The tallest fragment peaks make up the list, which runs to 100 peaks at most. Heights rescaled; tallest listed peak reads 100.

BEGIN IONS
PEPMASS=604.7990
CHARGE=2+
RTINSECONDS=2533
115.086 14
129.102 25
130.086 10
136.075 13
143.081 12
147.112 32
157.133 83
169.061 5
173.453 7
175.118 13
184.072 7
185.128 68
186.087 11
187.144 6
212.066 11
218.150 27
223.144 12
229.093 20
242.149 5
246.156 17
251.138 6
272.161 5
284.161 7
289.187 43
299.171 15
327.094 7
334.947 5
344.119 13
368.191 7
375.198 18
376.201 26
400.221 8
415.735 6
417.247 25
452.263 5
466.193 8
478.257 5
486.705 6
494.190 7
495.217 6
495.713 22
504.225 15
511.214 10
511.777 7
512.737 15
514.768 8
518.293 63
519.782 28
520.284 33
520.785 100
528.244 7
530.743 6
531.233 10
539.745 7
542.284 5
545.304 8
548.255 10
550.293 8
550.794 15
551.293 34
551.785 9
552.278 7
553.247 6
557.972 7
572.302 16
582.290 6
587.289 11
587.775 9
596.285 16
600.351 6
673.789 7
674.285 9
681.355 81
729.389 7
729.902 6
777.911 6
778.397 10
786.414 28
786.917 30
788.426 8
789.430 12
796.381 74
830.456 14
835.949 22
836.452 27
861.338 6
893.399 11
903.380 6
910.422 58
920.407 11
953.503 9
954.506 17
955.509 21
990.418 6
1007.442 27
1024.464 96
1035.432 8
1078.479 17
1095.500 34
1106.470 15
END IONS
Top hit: LANNDYTQAAK
How sure: firm
Modified residues: none
Molecular formula: C51H81N15O19
Monoisotopic mass: 1207.5833 Da
Share of listed intensity explained: 55%
Cleavages seen: 10 of 10
From protein: Glucose PTS transporter subunit EIIB (WMQ36_30345, A0ABV1DHH8)
Species: Enterocloster hominis
Observed mass: 1207.583 Da
Residues the ladder does not order: none
Explained peaks:
115.086	AA-CO internal
129.102	y1-H2O
130.086	y1-NH3
136.075	imm(Y)
143.081	AA internal
147.112	y1
157.133	a2
185.128	b2
186.087	AN internal
218.150	y2
229.093	NN internal
251.138	y5-NH3++
272.161	y3-NH3
289.187	y3
299.171	b3
344.119	NND internal
400.221	y4-NH3
417.247	y4
494.190	NDYT internal
504.225	y9-NH3++
511.214	b5-NH3
512.737	y9++
518.293	y5
528.244	b5
539.745	y10-NH3++
548.255	y10++
596.285	precursor-NH3++
681.355	y6
796.381	y7
893.399	y8-NH3
903.380	b8-NH3
910.422	y8
920.407	b8
1007.442	y9-NH3
1024.464	y9
1078.479	y10-NH3
1095.500	y10

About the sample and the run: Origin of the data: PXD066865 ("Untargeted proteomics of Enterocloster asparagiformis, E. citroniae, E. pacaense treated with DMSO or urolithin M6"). Recorded for this sample: material: cell lysate; treatment: vehicle (DMSO); time: 4 h. For digestion, trypsin was used. Measured on Orbitrap Fusion.